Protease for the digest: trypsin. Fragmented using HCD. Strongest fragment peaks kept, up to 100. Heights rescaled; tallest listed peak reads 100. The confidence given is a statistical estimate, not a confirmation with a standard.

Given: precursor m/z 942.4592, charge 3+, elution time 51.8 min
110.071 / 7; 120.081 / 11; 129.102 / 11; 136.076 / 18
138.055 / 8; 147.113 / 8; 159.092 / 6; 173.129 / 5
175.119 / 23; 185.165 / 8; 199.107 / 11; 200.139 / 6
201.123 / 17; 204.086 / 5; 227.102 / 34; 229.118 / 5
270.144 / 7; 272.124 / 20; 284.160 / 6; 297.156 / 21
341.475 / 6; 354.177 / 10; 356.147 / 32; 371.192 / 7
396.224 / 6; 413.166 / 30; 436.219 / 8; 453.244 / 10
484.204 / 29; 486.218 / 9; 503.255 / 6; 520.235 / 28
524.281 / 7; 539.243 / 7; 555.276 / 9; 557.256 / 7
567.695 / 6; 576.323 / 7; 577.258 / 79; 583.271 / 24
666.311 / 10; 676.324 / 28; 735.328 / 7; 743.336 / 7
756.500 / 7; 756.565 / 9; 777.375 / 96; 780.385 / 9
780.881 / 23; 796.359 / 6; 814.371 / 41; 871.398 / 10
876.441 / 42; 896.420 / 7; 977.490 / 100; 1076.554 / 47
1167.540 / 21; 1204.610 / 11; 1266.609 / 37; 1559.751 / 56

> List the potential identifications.
N(deam)GVVDAWAGPAQVPEEGAVTVTVGGSGGDK (98%)

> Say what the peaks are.
147.113 is y1 | 520.235 is y6 | 577.258 is y7 | 676.324 is y8 | 777.375 is y9 | 876.441 is y10 | 977.490 is y11 | 1076.554 is y12 | 1204.610 is y14 | 1559.751 is y17 | 780.385 is y17(2+) | 272.124 is b3 | 371.192 is b4 | 486.218 is b5 | 557.256 is b6 | 743.336 is b7 | 814.371 is b8 | 871.398 is b9 | 1167.540 is b12 | 1266.609 is b13 | 129.102 is y1-H2O | 539.243 is b6-H2O | 796.359 is b8-H2O | 173.129 is int(VT-CO) | 199.107 is int(PE-CO) | 201.123 is int(VT) | 227.102 is int(PE) | 297.156 is int(PAQ) | 354.177 is int(GPAQ) | 356.147 is int(PEE) | 396.224 is int(PAQV) | 413.166 is int(PEEG) | 484.204 is int(PEEGA) | 583.271 is int(PEEGAV) | 159.092 is immonium W

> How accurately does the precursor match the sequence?
+1.5 ppm, based on a calculated m/z of 942.4578.

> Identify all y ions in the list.
y1, y6, y7, y8, y9, y10, y11, y12, y14 and y17.